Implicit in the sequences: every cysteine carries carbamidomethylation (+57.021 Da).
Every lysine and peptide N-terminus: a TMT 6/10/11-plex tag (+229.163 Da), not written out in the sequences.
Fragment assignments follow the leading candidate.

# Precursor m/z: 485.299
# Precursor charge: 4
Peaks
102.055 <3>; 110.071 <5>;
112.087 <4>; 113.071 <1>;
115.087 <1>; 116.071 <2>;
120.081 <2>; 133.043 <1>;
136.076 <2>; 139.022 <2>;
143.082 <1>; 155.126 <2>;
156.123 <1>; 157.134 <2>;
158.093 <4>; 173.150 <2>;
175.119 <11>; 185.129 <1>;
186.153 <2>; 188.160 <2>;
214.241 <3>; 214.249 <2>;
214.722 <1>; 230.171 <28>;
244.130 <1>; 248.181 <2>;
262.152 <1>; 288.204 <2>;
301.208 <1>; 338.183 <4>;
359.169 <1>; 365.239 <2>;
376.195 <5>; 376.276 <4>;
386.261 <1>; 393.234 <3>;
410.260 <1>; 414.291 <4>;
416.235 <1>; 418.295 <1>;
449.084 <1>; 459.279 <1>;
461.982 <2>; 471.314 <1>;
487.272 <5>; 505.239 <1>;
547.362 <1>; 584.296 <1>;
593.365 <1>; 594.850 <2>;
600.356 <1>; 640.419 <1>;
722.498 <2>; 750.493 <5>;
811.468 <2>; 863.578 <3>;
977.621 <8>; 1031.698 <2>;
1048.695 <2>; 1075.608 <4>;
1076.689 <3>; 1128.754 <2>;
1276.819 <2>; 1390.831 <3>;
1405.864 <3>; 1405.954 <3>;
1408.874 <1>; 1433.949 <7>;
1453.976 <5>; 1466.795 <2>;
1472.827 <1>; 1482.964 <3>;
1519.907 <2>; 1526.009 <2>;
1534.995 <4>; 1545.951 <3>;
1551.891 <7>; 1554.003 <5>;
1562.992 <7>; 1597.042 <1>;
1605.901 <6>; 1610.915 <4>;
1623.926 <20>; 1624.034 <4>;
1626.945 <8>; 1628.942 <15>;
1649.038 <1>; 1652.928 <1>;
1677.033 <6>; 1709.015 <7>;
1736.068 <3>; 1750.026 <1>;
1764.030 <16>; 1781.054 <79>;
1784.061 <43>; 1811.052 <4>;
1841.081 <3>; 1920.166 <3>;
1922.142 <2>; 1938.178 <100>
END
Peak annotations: y1 +R (175.119) | y2 +S (262.152) | y3 +N (376.195) | y4 +E (505.239) | y7 +NVK (1075.608) | y8^2 +I (594.850) | y9 +K (1545.951) | b1 +Y (393.234) | b2 +K (750.493) | b3 +I (863.578) | b4 +N (977.621) | b5 +V (1076.689) | b6 +K (1433.949) | b7 +E (1562.992) | b8 +N (1677.033) | y1-17 (158.093) | y3-17 (359.169) | a1 (365.239) | a2 (722.498) | a5 (1048.695) | a6 (1405.954) | a7 (1534.995) | a8 (1649.038) | precursor (1938.178) | Imm-E (102.055) | Imm-R-17 (112.087) | Imm-Y (136.076) | intact tag (230.171)
Ranked matches:
* YKINVKENSR 99%
Calculated mass: 1937.1667 Da | Matched intensity: 40% | Bond coverage: 9 of 9 | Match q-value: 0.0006 | Source protein: Heat shock 70 kDa protein 4L (HSPA4L, O95757) | Location: 252-261 | Taxon: Homo sapiens | Measured neutral mass: 1937.167 Da

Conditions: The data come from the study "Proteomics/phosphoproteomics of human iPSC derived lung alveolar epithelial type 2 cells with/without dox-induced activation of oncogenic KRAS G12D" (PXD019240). The sample was prepared from Homo sapiens. Recorded for this sample: strain: iPSC line with NKX2-1 GFP and SFTPC tdTomato reporters; material: iPSC-derived alveolar epithelial type 2 cells; genotype: doxycycline-inducible KRAS G12D in AAVS1; extract: whole proteome; tmt mix: doxycycline vs vehicle. Cleavage enzyme: trypsin. The mass spectrometer was Q Exactive HF-X. These are deconvoluted peaks, so an ion of higher charge, the precursor included, can appear at its 1+ m/z.